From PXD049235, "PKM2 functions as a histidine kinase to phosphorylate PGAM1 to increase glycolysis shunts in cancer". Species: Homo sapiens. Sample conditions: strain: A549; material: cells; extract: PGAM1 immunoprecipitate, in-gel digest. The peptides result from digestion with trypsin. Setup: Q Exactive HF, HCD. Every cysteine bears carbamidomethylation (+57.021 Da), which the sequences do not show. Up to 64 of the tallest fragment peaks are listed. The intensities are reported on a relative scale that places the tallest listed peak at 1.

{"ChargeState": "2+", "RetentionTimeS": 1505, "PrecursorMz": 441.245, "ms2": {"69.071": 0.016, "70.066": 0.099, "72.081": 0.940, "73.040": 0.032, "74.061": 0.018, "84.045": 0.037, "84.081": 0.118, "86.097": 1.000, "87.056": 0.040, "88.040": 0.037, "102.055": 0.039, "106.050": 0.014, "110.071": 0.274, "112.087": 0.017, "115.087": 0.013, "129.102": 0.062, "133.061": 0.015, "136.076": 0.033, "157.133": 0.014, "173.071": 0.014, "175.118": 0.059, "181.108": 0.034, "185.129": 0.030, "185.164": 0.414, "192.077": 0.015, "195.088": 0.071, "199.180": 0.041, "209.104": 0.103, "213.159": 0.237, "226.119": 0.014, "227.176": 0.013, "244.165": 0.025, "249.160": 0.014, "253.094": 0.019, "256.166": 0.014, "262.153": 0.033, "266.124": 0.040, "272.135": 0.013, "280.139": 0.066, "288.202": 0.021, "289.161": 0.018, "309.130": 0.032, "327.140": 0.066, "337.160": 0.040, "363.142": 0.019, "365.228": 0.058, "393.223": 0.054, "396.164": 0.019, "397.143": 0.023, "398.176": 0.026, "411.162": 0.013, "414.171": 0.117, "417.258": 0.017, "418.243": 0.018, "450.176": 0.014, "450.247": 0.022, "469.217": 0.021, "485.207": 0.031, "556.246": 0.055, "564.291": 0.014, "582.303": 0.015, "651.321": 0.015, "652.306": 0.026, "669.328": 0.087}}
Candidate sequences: {"VLIAAHGNS": "50%", "VIIAAHGNS": "50%"}
Leucine and isoleucine cannot be told apart here.
Peak assignments for the leading candidate:
imm L/I: 86.097
imm V: 72.081
a2: 185.164
imm H: 110.071
b2: 213.159
y4: 414.171
int(AH): 209.104
y7: 669.328
int(HG): 195.088
int(AAH): 280.139
y6: 556.246
int(IAAH): 393.223
int(LI-CO): 199.180
int(AHG): 266.124
int(AAHG): 337.160
imm N: 87.056
y1-H2O: 88.040
int(AH-CO): 181.108
int(HGN): 309.130
y5: 485.207
int(IA): 185.129
y7-NH3: 652.306
y4-NH3: 397.143
y4-H2O: 396.164
y7-H2O: 651.321
y1: 106.050
int(IAA): 256.166
int(IA-CO): 157.133
int(LI): 227.176